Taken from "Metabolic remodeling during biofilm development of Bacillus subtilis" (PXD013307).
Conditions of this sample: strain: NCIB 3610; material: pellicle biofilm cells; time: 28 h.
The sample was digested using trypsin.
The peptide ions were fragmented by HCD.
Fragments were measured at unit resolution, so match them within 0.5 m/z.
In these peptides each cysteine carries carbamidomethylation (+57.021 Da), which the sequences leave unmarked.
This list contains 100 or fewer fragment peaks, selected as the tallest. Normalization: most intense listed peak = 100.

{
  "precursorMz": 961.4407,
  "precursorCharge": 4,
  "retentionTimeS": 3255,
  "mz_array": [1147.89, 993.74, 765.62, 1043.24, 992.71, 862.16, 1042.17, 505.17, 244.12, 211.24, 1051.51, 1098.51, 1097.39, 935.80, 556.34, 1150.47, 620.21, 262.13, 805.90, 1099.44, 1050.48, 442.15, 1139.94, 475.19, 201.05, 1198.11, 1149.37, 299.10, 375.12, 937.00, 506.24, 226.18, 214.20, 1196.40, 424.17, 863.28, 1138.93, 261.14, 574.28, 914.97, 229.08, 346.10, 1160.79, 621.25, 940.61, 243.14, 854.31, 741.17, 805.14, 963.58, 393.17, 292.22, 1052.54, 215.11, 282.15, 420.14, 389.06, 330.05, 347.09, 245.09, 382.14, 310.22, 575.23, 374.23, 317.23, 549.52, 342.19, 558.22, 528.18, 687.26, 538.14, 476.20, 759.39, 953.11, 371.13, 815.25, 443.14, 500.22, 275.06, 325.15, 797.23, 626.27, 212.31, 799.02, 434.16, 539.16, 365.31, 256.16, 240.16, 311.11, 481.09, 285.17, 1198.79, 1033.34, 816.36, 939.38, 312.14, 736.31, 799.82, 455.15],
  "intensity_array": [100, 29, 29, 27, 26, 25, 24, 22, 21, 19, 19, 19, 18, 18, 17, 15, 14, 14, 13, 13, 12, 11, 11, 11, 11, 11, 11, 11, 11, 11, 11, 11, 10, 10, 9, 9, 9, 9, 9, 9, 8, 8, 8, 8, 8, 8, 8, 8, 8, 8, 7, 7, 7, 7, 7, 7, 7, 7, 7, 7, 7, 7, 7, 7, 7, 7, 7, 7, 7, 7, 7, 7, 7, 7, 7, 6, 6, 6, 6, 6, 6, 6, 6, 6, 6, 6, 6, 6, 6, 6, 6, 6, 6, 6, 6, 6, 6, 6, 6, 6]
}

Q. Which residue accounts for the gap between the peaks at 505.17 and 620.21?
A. The gap is 115.04, which matches aspartate (D), residue mass 115.03.

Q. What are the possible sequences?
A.
#1 SSSMYYQQMELTTPIVNFNGAFVHHPQDDSWGR (almost certain, 99%)

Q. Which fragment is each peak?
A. 262.13 = b3+, 375.12 = b4-H2O+, 393.17 = b4+, 505.17 = y4+, 528.18 = a5+, 538.14 = b5-H2O+, 620.21 = y5+, 863.28 = y7+, 992.71 = y17++, 1042.17 = y18++ or y27+++, 1097.39 = y9+, 1098.51 = y19++

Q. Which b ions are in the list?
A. b3 and b4.

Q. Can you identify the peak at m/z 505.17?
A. m/z 505.17 is y4+: the last 4 residues (SWGR), charge 1+.